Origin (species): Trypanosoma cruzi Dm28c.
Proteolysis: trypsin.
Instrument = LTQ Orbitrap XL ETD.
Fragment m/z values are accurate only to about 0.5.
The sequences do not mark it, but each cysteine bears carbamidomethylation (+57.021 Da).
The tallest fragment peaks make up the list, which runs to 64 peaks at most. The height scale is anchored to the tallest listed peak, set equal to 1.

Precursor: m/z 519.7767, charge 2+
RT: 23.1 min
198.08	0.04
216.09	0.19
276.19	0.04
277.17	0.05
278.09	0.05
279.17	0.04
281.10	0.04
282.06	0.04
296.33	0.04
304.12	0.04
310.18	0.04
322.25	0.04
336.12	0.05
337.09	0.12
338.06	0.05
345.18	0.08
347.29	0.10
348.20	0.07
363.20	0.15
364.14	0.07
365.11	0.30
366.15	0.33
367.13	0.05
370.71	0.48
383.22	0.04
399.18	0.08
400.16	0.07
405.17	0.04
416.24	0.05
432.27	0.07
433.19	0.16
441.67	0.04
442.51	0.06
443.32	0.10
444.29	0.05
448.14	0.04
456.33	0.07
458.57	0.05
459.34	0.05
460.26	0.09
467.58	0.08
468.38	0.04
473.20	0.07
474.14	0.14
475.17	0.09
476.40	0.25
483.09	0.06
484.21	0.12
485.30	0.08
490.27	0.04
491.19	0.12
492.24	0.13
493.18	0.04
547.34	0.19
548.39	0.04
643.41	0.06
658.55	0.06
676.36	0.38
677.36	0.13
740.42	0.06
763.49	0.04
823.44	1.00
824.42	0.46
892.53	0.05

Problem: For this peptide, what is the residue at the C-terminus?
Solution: Lysine [K].

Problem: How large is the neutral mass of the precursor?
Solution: Evaluating 2 × (m/z − 1.00728) gives 1037.539 Da.

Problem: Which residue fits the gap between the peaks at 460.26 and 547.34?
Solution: A residue mass of 87.03, that of serine (S), matches the observed gap of 87.08.

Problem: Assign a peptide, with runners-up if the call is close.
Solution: SKFESLAEK
ID confidence: 0.99
Other contenders: n/a

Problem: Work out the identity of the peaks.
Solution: {"198.08": "b2-H2O", "216.09": "b2", "276.19": "y2", "345.18": "b3-H2O", "347.29": "y3", "363.20": "b3", "443.32": "y4-NH3", "460.26": "y4", "474.14": "b4-H2O", "476.40": "y8²⁺", "492.24": "b4", "493.18": "b4 13C", "547.34": "y5", "548.39": "y5 13C", "676.36": "y6", "677.36": "y6 13C", "763.49": "b7", "823.44": "y7", "824.42": "y7 13C", "892.53": "b8"}

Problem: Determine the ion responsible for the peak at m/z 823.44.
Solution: Peak at m/z 823.44, assigned y7: the last 7 residues (FESLAEK), charge 1+.